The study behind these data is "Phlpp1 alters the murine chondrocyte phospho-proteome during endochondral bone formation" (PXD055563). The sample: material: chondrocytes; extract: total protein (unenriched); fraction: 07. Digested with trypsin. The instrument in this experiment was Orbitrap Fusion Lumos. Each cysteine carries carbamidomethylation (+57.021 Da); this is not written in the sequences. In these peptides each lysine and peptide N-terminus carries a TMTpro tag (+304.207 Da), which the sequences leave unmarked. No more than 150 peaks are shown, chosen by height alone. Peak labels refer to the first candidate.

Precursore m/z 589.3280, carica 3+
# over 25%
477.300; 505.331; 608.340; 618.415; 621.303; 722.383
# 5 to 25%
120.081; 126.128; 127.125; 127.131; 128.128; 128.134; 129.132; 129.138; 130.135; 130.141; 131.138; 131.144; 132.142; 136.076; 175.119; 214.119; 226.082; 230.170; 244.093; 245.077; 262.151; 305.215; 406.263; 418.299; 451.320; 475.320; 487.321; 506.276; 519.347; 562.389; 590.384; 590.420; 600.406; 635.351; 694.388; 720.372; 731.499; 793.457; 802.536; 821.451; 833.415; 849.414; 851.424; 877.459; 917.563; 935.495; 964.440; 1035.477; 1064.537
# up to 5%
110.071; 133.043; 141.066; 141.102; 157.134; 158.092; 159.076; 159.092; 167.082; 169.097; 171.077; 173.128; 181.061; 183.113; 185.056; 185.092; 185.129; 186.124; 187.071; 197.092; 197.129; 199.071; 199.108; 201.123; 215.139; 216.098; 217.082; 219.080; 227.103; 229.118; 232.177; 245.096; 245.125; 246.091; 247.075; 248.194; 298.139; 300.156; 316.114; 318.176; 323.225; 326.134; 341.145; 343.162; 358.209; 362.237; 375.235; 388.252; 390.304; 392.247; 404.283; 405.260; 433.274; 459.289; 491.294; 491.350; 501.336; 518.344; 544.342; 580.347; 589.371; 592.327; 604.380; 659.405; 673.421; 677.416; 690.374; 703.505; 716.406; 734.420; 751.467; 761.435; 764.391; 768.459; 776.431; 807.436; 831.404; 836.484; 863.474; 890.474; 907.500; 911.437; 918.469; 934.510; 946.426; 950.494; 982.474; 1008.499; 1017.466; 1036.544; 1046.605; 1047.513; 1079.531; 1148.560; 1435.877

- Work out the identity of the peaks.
  y1 +R at 175.12 | y2 +S at 262.15 | y3 +L at 375.24 | y4 +M at 506.28 | y5 +D at 621.30 | y6 +V at 720.37 | y7 +E at 849.41 | y8 +D at 964.44 | y9 +A at 1035.48 | y10 +L at 1148.56 | b1 +L at 418.30 | b2 +S at 505.33 | b3 +L at 618.42 | b4 +L at 731.50 | b5 +A at 802.54 | b6 +D at 917.56 | b7 +E at 1046.61 | y1-NH3 at 158.09 | y2-NH3 at 245.13 | y3-NH3 at 358.21 | y7-H2O at 831.40 | y8-H2O at 946.43 | y9-H2O at 1017.47 | b2-H2O at 487.32 | b3-H2O at 600.41 | a1 at 390.30 | a4 at 703.51 | LAD internal at 300.16 | ADE internal at 316.11 | cleaved tag at 305.22 | reporter at 126.13 | reporter at 127.13 | reporter at 127.13 | reporter at 128.13 | reporter at 128.13 | reporter at 129.13 | reporter at 129.14 | reporter at 130.14 | reporter at 130.14 | reporter at 131.14 | reporter at 131.14 | reporter at 132.14

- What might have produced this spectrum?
  LSLLADEVDMLSR
Match confidence: 0.99

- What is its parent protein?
  Myotubularin-related protein 10 (Mtmr10, Q7TPM9), residues 678 to 690.

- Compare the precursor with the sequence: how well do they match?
  Compared with the calculated m/z (589.3278), the error amounts to +0.3 ppm.

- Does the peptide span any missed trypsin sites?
  Missed sites: 0.

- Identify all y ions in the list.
  y1, y2, y3, y4, y5, y6, y7, y8, y9 and y10.